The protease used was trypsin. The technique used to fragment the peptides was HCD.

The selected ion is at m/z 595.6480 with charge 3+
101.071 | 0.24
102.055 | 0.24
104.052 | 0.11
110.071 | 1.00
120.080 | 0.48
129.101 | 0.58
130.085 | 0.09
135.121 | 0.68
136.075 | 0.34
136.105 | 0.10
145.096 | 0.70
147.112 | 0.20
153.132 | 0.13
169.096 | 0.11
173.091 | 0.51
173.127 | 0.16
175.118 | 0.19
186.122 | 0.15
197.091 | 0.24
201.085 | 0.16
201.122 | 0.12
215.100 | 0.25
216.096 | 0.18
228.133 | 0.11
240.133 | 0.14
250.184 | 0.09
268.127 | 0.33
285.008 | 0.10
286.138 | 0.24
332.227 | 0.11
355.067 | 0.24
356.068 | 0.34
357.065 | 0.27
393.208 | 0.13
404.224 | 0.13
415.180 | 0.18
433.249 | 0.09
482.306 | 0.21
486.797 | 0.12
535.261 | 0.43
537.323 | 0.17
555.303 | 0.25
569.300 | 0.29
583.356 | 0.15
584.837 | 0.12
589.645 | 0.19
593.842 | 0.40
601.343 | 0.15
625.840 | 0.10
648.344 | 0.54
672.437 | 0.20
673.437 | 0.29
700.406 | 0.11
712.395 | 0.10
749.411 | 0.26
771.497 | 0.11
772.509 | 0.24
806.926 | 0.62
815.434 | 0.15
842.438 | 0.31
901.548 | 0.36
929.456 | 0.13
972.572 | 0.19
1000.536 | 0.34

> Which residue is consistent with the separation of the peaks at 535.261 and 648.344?
They sit 113.083 apart, and that matches leucine or isoleucine (L/I) (residue mass 113.084).

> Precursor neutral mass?
A neutral mass of 1783.922 Da follows from (m/z − 1.00728) × 3.

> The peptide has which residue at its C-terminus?
Residue: arginine (R).

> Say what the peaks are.
y1 +R 175.118
y3 +QT 404.224
y4 +M 535.261
y5 +L 648.344
y6^2 +H 393.208
y7 +G 842.438
y8 +S 929.456
y13^2 749.411
y14^2 +D 806.926
b2 +TA 173.091
b10 1000.536
b11^2 +H 569.300
b12^2 +L 625.840
a2 145.096
precursor-H2O^3 589.645
imm(Q) 101.071
imm(M) 104.052
imm(H) 110.071

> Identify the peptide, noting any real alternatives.
1. TADSLRVLSGHLMQTR - 99%

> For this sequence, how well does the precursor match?
Compared with the calculated m/z (595.6527), the error amounts to -7.9 ppm.

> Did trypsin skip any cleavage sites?
Number missed: 1, directly after R6.

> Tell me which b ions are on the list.
b2, b10, b11 and b12.